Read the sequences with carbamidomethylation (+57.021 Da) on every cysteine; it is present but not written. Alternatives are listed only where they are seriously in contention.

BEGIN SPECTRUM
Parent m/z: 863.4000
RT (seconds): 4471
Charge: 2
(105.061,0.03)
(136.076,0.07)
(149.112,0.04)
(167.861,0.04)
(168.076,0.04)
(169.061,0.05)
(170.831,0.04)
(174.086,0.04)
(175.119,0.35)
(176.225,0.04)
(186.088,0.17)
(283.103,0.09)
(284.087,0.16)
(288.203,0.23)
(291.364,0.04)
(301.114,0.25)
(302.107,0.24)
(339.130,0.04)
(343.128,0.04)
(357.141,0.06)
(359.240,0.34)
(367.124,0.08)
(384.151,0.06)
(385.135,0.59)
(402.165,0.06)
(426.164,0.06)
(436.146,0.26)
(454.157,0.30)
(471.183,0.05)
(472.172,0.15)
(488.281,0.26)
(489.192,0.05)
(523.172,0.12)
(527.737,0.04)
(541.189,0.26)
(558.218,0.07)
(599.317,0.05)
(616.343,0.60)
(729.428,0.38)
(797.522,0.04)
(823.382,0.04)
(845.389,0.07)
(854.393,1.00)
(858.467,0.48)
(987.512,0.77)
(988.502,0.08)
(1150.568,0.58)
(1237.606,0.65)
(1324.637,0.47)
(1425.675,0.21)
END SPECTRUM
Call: QGDTSSYEEIQEAIR, very strong, 99%
Mods: none
Chemical formula: C71H112N20O30
Calculated monoisotopic mass: 1724.7853 Da
Precursor error: +0.1 ppm
Backbone bonds with an ion: 13 of 14
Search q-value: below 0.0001
Protein: Cell division protein DivIVA (BSQ49_07445, A0A3Q8CYT3)
Position in protein: 165-179
Taxon: Liquorilactobacillus hordei
Measured neutral mass: 1724.785 Da
Ion assignments: 136.08 = imm Y, 168.08 = b2-H2O, 169.06 = b2-NH3, 175.12 = y1, 186.09 = b2, 283.10 = b3-H2O, 284.09 = b3-NH3, 288.20 = y2, 301.11 = b3, 359.24 = y3, 384.15 = b4-H2O, 385.14 = b4-NH3, 402.17 = b4, 471.18 = b5-H2O, 472.17 = b5-NH3, 488.28 = y4, 489.19 = b5, 558.22 = b6-H2O, 599.32 = y5-NH3, 616.34 = y5, 729.43 = y6, 854.39 = precursor-H2O++, 858.47 = y7, 987.51 = y8, 1150.57 = y9, 1237.61 = y10, 1324.64 = y11, 1425.68 = y12

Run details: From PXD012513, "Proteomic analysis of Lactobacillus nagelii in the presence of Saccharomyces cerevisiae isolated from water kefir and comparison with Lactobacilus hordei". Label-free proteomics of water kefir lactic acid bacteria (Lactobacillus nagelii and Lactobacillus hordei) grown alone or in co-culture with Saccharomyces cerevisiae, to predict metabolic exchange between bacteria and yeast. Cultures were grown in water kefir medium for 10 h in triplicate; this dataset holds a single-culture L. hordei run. Recorded for this sample: organism: Liquorilactobacillus hordei; strain: TMW 1.1822; material: whole culture cells; treatment: none (single culture); time: 10 hour; medium: water kefir medium. Digestion protease: trypsin. The spectra come from Q Exactive HF, and fragmentation was by HCD.